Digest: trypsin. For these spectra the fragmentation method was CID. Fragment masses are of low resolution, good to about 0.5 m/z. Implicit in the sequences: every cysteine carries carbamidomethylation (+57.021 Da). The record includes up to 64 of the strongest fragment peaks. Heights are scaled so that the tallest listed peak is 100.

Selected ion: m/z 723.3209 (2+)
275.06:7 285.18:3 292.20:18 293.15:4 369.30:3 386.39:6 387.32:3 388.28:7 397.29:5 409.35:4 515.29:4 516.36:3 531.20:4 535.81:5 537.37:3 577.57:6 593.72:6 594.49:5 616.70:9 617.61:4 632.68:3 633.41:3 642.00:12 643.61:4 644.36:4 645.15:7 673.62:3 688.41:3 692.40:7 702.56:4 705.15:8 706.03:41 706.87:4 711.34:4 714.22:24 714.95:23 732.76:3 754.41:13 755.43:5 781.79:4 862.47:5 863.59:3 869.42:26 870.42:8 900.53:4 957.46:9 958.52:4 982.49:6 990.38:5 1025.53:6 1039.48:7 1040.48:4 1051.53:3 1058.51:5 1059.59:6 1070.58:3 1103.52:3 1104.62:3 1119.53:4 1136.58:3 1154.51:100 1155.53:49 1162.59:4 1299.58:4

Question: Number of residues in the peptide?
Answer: 13 residues.

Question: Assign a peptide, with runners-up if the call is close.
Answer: YQDGIDCGGAYVK
Estimated probability: 0.99
Next best: none close

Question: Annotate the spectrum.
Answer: {"b2-NH3": 275.06, "b2": 292.20, "y3": 409.35, "y5": 537.37, "y12^2": 642.00, "b6": 692.40, "prec-H2O^2": 714.22, "y7": 754.41, "y7+i": 755.43, "y8": 869.42, "y8+i": 870.42, "y9": 982.49, "y10": 1039.48, "y10+i": 1040.48, "y11-H2O": 1136.58, "y11": 1154.51, "y11+i": 1155.53, "b12": 1299.58}

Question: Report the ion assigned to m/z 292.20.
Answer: Peak at m/z 292.20, assigned b2: the first 2 residues (YQ), charge 1+.

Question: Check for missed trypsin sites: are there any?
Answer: It has none.

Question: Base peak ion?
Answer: The ion y11 accounts for m/z 1154.51: the last 11 residues (DGIDCGGAYVK), charge 1+.

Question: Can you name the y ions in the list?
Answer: y3, y5, y7, y8, y9, y10, y11 and y12.